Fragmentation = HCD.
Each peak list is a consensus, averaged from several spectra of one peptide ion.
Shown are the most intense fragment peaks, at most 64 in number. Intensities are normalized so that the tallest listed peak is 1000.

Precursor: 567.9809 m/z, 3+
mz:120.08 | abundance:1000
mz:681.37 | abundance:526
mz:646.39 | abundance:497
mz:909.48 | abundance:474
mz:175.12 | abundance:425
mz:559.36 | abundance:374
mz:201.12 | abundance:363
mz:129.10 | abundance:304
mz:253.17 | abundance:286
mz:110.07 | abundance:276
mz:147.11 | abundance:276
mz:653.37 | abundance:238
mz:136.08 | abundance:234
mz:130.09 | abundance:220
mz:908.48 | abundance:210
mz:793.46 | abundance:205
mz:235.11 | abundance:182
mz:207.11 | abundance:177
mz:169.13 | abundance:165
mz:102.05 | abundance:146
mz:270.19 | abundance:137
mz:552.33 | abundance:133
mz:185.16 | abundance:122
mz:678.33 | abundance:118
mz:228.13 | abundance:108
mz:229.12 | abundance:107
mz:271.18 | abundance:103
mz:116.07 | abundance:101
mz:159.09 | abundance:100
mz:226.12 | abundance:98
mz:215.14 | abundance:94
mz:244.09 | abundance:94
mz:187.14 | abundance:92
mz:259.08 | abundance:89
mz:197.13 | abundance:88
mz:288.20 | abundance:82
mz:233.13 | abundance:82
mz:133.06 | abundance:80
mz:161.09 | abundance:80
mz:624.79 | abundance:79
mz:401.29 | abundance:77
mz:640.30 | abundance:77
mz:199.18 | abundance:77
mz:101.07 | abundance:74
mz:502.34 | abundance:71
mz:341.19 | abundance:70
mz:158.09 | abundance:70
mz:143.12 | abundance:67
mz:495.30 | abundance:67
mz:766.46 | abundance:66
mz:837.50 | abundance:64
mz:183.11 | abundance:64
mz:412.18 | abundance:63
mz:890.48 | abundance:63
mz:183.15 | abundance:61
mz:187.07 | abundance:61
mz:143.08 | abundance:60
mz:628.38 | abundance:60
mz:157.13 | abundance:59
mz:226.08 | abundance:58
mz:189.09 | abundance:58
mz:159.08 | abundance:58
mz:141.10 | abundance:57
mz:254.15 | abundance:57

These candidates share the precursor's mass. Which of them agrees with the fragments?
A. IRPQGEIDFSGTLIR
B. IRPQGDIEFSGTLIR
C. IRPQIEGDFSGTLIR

(A)

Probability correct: 99%
Fragment ions: 175.12: y1, 288.20: y2, 401.29: y3, 502.34: y4, 559.36: y5, 646.39: y6, 793.46: y7, 908.48: y8, 270.19: b2, 495.30: b4, 552.33: b5, 681.37: b6, 341.19: b6++, 909.48: b8, 158.09: y1-NH3, 271.18: y2-NH3, 628.38: y6-H2O, 890.48: y8-H2O, 253.17: b2-NH3, 653.37: a6, 159.08: GT internal, 187.07: GE internal, 187.14: TL-CO internal, 197.13: TL-H2O internal, 201.12: ID-CO internal, 207.11: FS-CO internal, 215.14: TL internal, 226.12: PQ internal, 229.12: ID internal, 235.11: FS internal, 412.18: PQGE internal, 640.30: PQGEID internal, 101.07: imm Q, 102.05: imm E, 120.08: imm F